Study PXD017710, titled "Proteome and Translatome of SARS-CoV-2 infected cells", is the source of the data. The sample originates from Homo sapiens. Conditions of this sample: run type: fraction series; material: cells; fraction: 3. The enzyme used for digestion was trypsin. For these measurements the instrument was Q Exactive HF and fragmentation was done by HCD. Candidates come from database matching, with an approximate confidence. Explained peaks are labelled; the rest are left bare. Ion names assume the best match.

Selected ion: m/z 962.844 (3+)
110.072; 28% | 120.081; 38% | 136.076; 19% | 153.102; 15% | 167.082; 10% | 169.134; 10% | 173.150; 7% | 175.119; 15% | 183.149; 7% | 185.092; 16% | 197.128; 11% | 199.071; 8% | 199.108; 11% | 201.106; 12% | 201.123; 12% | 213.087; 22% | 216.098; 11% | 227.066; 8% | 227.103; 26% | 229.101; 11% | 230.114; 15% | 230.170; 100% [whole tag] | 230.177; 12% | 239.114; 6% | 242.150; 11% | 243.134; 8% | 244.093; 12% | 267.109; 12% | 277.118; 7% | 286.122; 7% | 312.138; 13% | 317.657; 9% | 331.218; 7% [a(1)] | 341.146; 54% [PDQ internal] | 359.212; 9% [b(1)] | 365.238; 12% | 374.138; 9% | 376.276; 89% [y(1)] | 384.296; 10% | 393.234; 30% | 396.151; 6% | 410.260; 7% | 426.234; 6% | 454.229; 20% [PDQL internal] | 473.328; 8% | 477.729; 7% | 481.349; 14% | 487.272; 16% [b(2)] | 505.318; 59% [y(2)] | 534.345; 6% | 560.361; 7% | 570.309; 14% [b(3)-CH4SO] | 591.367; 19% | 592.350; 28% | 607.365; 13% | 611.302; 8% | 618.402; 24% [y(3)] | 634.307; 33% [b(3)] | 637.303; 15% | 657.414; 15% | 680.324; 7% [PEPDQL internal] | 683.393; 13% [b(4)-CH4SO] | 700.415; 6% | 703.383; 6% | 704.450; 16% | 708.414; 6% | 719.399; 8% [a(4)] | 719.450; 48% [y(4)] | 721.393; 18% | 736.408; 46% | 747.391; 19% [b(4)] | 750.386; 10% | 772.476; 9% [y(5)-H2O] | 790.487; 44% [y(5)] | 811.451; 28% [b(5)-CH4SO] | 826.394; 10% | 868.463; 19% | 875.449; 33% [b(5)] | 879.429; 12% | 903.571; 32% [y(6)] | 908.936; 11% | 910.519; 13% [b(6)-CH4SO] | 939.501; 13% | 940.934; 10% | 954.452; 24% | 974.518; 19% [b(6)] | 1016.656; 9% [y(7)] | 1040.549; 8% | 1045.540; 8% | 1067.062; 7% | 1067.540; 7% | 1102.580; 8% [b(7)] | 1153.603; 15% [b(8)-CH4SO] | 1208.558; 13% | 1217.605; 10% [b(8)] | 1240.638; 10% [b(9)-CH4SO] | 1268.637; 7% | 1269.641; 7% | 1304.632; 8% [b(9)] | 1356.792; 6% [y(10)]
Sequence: [+229.1629]-EQM[+15.9949]IQVQDSPEPDQLLATLEK[+229.1629]
Confidence: very high
Chemical formula: C119[13C]8H210N28[15N]2O43S
Backbone bonds with an ion: 17 of 20
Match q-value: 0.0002
Organism: Homo sapiens
Order not fixed by the main ion series: P10-E11, P12-Q14